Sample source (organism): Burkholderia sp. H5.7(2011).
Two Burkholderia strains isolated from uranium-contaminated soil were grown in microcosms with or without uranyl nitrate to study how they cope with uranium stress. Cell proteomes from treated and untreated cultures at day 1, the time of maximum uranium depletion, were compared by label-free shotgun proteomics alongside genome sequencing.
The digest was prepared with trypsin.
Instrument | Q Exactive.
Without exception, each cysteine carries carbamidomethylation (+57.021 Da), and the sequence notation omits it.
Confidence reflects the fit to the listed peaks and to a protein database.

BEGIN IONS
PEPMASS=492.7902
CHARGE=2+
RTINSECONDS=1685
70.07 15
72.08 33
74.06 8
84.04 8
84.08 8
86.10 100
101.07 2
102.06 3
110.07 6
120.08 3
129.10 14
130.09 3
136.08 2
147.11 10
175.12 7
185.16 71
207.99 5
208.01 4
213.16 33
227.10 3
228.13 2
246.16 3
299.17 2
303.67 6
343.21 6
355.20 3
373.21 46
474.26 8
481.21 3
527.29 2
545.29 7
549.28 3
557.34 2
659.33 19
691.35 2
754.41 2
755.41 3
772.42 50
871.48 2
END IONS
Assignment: IVLNATPEK - tentative / LVLNATPEK - tentative
Mass alone cannot separate the I and L versions.
Interpreted peaks, taking the likeliest candidate: 147.11 (y1), 373.21 (y3), 474.26 (y4), 545.29 (y5), 659.33 (y6), 772.42 (y7), 871.48 (y8), 213.16 (b2), 129.10 (y1-H2O), 130.09 (y1-NH3), 355.20 (y3-H2O), 754.41 (y7-H2O), 185.16 (a2), 227.10 (internal PE), 228.13 (internal LN), 299.17 (internal LNA), 70.07 (immonium P), 72.08 (immonium V), 74.06 (immonium T), 84.04 (immonium E-H2O), 84.08 (immonium K-NH3), 86.10 (immonium L/I), 102.06 (immonium E)